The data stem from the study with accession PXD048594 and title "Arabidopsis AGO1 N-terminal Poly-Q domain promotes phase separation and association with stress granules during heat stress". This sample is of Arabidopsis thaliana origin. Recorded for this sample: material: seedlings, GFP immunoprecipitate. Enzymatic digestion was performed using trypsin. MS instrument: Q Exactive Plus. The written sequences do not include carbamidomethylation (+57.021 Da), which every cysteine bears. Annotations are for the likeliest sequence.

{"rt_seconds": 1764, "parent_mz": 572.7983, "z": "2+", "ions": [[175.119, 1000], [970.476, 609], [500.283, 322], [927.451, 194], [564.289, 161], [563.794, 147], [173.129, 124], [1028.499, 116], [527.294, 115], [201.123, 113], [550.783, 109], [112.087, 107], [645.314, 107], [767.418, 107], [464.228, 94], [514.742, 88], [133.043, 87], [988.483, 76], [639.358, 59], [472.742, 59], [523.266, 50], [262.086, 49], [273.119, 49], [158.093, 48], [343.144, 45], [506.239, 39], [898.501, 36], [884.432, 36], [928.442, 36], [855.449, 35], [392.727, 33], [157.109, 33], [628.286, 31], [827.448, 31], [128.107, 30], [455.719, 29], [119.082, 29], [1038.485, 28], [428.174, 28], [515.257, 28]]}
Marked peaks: 112.09: R-NH3 immonium | 133.04: C(cam) immonium | 157.11: y1-H2O | 158.09: y1-NH3 | 173.13: a2 | 175.12: y1 | 201.12: b2 | 262.09: int. TC | 273.12: y2-NH3 | 343.14: b3-H2O | 392.73: y6^2 | 464.23: y7-NH3^2 | 472.74: y7^2 | 500.28: y4 | 523.27: y8^2 | 563.79: precursor-H2O^2 | 564.29: precursor-NH3^2 | 628.29: b5-NH3 | 639.36: y5-NH3 | 645.31: b5 | 767.42: y6-NH3 | 855.45: b7 | 927.45: y7-NH3 | 970.48: b8 | 1028.50: y8-NH3
Top hit: VTCQRPIDR - 99%
Chemical formula: C46H81N17O15S | Calculated mass: 1143.5819 Da | Explained intensity: 84% | Bond coverage: 6 of 8 | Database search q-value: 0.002 | Observed mass: 1143.582 Da